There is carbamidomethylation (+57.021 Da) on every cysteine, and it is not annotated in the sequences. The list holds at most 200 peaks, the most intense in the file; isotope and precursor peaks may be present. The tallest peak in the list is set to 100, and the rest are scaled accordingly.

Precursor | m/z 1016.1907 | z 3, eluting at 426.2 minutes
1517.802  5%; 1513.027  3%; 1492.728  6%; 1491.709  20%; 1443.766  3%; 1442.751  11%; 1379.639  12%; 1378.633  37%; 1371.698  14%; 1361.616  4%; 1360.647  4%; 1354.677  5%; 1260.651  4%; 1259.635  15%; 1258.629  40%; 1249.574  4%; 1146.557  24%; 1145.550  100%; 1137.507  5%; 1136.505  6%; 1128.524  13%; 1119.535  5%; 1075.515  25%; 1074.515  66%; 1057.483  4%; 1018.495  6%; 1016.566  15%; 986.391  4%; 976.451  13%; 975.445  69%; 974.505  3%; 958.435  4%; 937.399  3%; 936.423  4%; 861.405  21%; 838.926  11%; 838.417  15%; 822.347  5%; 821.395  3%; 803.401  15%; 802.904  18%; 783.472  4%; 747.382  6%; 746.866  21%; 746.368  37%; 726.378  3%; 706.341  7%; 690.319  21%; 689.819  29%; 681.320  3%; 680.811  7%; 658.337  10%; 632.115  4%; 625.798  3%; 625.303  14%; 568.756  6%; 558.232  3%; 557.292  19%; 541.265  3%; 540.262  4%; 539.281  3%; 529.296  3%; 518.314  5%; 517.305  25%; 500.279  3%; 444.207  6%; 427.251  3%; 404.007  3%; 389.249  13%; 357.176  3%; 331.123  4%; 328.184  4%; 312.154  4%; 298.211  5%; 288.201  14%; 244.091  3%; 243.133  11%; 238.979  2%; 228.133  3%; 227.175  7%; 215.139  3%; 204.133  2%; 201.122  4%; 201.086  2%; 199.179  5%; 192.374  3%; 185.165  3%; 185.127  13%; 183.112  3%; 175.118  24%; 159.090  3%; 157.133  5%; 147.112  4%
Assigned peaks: 175.12: y1 +R | 288.20: y2 +L | 389.25: y3 +T | 517.31: y4 +Q | 746.37: y6 +ND | 861.41: y7 +D | 975.45: y8 +N | 1074.52: y9 +V | 1145.55: y10 +A | 1258.63: y11 +L | 1371.70: y12 +L | 1442.75: y13 +A | 201.12: b2 +LS | 444.21: b4 +EN | 557.29: b5 +L | 658.34: b6 +T | 821.40: b7 +Y | 936.42: b8 +D | 1136.51: b10 +EA | 1249.57: b11 +I | 1378.63: b12 +E | 1491.71: b13 +L | 500.28: y4-NH3 | 1057.48: y9-NH3 | 1128.52: y10-NH3 | 1354.68: y12-NH3 | 183.11: b2-H2O | 312.15: b3-H2O | 539.28: b5-H2O | 540.26: b5-NH3 | 1361.62: b12-NH3 | 529.30: a5 | 157.13: internal AI-CO | 185.13: internal AI | 199.18: internal LL-CO | 201.09: internal EA | 215.14: internal LT | 227.18: internal LL | 228.13: internal NL | 243.13: internal IE | 244.09: internal EN | 298.21: internal LLA | 331.12: internal SEN | 357.18: internal ENL | 427.25: internal AIEL | 976.45: y8 13C | 1075.52: y9 13C | 1137.51: b10 13C | 1146.56: y10 13C | 1259.64: y11 13C | 1379.64: b12 13C | 1443.77: y13 13C
Best candidate: LSENLTYDEAIELLALLAVNDNDQTLR
ID confidence: 0.99
Could also be: -
Modifications: none | Calculated mass: 3045.5506 Da | Intensity explained: 73% | Bonds covered: 22 of 26 | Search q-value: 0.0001

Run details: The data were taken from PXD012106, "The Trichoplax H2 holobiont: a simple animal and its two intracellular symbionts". Material from Trichoplax sp. H2 was analysed. Experimental condition: material: whole animals. Protease: trypsin. Spectra from Q Exactive, fragmentation method HCD.